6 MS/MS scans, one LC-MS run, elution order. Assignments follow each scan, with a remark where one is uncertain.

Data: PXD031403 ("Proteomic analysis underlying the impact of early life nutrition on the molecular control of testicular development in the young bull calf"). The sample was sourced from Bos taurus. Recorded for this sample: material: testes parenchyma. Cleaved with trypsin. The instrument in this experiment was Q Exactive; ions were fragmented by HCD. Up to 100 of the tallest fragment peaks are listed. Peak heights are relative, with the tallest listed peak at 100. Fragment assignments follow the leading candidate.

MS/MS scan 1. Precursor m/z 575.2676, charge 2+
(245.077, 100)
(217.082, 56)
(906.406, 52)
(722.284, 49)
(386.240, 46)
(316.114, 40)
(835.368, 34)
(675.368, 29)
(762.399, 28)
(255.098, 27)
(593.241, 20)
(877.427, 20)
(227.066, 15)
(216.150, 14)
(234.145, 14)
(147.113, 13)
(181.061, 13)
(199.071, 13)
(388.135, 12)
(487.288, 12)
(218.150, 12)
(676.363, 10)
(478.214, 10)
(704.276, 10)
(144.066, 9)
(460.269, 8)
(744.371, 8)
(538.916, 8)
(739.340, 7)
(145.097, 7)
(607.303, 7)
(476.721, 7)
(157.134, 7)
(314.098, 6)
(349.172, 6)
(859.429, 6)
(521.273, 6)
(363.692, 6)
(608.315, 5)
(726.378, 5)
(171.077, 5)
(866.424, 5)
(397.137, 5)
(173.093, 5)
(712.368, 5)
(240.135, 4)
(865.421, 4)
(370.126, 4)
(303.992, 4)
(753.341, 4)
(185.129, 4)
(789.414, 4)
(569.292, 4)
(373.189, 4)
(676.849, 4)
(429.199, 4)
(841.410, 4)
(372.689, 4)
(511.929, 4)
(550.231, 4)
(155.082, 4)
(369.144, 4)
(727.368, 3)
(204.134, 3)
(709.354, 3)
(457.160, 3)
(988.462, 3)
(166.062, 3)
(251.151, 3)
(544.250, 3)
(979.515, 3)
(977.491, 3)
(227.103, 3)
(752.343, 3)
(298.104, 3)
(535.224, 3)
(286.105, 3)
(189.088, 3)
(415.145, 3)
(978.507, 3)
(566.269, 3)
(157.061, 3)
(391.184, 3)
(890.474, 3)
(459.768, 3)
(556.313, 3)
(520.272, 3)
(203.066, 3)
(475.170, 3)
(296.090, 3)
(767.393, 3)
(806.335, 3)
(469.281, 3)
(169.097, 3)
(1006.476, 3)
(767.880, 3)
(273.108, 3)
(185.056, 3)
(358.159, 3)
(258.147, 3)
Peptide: unassigned
Several fragments fit a peptide of similar m/z: DEALEDEDSK (2+), giving 147.113 = y1, 234.145 = y2, 245.077 = b2, 316.114 = b3, 349.172 = y3, 429.199 = b4, 478.214 = y4, 593.241 = y5, 722.284 = y6, 835.368 = y7, 906.406 = y8

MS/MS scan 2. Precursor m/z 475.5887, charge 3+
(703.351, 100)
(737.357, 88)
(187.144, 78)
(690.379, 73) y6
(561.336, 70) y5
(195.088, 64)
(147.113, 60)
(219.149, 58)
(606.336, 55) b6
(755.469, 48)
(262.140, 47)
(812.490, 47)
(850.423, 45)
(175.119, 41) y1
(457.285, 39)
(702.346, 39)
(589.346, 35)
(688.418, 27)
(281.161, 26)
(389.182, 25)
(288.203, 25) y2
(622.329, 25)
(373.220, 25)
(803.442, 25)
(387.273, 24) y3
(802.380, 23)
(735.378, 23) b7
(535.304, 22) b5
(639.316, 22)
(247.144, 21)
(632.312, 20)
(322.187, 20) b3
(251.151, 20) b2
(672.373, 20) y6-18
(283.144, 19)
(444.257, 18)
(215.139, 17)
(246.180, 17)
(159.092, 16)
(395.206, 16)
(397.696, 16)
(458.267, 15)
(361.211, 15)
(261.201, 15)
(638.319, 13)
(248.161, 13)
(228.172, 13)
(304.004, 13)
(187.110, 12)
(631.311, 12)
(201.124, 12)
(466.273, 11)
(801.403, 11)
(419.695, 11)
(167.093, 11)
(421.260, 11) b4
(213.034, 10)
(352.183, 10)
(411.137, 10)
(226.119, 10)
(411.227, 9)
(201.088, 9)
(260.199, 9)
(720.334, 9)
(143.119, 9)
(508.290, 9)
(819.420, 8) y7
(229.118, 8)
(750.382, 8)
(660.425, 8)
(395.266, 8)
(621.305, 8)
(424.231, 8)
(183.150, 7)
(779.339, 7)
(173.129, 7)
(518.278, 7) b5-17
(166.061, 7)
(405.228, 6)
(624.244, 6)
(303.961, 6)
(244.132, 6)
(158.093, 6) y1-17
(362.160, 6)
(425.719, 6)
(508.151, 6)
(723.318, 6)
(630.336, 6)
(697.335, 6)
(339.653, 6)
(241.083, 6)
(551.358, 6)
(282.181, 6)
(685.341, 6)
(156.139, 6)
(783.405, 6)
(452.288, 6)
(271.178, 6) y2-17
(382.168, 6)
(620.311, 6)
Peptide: LHAVNAEESSVLR
Posterior probability: 99%
Modifications: none
From protein: Enoyl-CoA delta isomerase 2 (ECI2, F1MWY9)
Apparently also in the isolation window: VFAGYYTK (2+), giving 147.113 = y1, 247.144 = b2, 248.161 = y2, 411.227 = y3, 631.311 = y5, 702.346 = y6, 802.380 = b7

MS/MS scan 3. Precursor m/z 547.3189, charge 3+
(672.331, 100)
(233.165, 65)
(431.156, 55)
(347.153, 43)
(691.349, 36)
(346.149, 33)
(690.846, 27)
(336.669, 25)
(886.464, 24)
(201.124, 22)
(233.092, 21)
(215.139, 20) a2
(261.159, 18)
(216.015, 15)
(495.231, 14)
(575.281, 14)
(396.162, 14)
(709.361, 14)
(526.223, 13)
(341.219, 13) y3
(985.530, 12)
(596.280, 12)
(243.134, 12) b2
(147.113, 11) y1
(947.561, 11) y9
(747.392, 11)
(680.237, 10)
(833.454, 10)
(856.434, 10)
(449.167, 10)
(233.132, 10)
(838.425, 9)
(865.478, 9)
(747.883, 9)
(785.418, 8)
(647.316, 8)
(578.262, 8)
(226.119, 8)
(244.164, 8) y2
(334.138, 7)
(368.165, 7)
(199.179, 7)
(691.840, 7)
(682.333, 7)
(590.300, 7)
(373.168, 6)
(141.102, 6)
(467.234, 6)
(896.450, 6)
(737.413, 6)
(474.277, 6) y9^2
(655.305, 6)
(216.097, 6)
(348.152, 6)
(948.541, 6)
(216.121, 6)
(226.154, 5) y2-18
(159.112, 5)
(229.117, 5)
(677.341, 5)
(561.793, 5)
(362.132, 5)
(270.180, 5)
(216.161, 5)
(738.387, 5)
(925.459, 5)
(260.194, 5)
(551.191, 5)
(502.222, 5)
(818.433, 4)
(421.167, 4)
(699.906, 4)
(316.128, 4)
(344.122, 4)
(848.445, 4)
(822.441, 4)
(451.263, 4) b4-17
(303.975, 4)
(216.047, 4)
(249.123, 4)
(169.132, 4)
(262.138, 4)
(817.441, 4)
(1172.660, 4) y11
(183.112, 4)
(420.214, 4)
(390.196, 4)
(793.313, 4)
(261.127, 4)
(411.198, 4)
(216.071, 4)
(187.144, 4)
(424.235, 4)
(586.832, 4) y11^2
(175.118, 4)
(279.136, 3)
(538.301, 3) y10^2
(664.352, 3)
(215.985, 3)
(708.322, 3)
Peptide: LEPKPQPPVAEIPPK
Posterior probability: 90%
Modifications: none
From protein: Septin 9 (SEPTIN9, A0A3Q1MB56)

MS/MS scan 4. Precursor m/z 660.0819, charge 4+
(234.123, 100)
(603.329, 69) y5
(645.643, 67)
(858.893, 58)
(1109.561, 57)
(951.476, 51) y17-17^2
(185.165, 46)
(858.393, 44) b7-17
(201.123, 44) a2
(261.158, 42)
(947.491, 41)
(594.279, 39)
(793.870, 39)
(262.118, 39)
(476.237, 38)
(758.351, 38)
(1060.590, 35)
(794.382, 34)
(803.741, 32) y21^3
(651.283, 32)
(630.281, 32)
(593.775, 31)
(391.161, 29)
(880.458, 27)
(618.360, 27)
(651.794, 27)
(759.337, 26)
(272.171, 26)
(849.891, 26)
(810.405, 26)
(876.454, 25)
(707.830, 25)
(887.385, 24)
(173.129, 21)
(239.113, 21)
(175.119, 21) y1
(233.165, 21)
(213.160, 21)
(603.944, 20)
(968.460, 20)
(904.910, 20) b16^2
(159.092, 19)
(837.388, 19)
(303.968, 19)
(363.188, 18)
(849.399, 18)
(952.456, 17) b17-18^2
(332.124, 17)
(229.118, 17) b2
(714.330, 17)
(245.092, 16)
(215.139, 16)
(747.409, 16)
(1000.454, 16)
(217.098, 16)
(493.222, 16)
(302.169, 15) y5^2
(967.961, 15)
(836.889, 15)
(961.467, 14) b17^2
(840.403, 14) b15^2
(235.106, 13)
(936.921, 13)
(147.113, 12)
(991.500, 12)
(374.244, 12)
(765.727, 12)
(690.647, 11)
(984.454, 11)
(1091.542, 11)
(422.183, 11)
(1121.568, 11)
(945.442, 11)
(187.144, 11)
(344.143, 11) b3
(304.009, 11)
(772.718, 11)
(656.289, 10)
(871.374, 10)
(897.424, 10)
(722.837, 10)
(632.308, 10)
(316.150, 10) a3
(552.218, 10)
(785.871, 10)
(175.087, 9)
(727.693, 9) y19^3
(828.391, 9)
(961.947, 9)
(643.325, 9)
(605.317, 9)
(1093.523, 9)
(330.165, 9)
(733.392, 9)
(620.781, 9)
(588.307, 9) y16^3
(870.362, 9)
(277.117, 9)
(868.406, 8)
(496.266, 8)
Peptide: DLDIFDRVGHSTAHDEIIPMSIR
Posterior probability: 60%

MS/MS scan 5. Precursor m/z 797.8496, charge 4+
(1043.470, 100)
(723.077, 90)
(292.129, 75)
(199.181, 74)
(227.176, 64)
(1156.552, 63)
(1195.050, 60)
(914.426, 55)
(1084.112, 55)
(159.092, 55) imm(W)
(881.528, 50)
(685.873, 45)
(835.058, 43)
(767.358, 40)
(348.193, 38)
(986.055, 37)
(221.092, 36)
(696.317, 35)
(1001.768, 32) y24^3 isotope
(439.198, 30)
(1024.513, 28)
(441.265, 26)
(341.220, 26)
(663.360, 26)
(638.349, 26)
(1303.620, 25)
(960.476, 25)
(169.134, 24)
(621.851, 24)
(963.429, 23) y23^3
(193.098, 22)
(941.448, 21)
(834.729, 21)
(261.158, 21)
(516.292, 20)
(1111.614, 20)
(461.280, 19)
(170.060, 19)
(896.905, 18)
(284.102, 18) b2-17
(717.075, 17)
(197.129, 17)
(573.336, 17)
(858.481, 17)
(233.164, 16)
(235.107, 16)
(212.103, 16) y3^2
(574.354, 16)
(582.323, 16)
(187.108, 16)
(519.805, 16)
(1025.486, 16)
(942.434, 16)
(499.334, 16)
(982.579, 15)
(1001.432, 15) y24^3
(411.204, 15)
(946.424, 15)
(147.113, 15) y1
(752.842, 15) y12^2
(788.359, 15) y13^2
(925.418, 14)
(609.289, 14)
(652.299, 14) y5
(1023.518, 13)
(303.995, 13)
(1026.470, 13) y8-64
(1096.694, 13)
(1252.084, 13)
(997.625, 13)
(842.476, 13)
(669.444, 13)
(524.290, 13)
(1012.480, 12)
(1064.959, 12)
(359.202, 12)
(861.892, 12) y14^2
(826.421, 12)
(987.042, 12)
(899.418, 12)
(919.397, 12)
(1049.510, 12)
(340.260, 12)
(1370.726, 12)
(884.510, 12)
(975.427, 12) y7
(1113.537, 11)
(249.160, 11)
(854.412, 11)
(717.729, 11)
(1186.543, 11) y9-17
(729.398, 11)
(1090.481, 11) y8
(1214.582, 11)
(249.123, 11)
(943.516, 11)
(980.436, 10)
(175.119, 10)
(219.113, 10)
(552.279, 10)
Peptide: WNDYDRPEEFNFASDVLDHWTQM(ox)EK
Posterior probability: 90%
Modifications: oxidation on M23
From protein: Acyl-coenzyme A synthetase ACSM1, mitochondrial (ACSM1, Q9BEA2)
Apparently also in the isolation window: GYAFIEFASFEDAK (2+), giving 221.092 = b2, 292.129 = b3, 439.198 = b4, 552.279 = b5, 609.289 = y5, 696.317 = y6, 767.358 = y7, 914.426 = y8, 1043.470 = y9, 1156.552 = y10, 1303.620 = y11

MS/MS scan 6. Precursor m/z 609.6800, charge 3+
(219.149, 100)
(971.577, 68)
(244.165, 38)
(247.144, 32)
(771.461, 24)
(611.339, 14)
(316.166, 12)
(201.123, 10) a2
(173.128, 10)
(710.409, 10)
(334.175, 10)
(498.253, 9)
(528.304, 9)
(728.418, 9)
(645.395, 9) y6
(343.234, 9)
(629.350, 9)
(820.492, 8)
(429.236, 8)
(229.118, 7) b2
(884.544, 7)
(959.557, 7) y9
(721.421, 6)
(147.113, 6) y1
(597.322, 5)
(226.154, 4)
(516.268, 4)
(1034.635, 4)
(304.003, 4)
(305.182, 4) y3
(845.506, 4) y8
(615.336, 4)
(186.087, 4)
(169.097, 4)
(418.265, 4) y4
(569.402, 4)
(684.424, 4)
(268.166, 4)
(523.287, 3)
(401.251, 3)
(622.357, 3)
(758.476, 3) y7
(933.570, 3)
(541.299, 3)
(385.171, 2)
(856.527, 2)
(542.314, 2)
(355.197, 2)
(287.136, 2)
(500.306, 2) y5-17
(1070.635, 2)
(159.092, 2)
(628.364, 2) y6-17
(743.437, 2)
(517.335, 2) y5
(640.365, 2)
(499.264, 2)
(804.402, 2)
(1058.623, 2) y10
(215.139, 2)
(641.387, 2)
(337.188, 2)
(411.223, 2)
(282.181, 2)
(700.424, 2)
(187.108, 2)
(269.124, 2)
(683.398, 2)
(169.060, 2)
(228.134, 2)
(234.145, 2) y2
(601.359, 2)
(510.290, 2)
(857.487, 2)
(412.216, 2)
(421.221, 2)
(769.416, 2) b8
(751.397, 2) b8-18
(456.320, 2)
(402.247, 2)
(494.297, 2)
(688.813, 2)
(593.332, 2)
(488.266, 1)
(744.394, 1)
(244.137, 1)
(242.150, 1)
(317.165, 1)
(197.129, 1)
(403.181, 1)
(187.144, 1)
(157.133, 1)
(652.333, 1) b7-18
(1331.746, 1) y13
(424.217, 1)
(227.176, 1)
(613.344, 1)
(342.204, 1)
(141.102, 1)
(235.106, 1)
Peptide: VEPAVSSVVNSIQVLASK
Posterior probability: 90%
Modifications: none
From protein: Ribosome binding protein 1 (RRBP1, F1MDC1)
Apparently also in the isolation window: FVSISDLLVPK (2+), giving 244.165 = y2, 247.144 = b2, 334.175 = b3, 343.234 = y3, 456.320 = y4, 569.402 = y5, 684.424 = y6, 771.461 = y7, 884.544 = y8, 971.577 = y9